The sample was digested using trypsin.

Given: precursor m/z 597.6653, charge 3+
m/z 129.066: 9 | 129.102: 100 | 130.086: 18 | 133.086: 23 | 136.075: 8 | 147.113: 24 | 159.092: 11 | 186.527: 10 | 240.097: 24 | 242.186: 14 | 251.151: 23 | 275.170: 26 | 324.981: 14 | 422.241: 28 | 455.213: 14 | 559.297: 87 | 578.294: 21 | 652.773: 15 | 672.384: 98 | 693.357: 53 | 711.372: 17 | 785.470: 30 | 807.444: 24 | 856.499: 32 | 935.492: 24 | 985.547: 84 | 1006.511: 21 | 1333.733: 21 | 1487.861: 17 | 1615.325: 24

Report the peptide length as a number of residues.
Peptide length = 16 residues.

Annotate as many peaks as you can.
* 129.066 = internal GA
* 129.102 = y1-H2O
* 130.086 = y1-NH3
* 147.113 = y1
* 240.097 = b2
* 242.186 = internal LK
* 251.151 = internal LH
* 275.170 = y3
* 422.241 = y4
* 455.213 = internal DPIE
* 559.297 = y5
* 578.294 = b5-H2O
* 672.384 = y6
* 693.357 = b6
* 785.470 = y7
* 856.499 = y8
* 935.492 = b8
* 985.547 = y9
* 1006.511 = b9

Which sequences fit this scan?
[-17.0265]-QQLKDPIEAILHFGAK
Confidence: 99%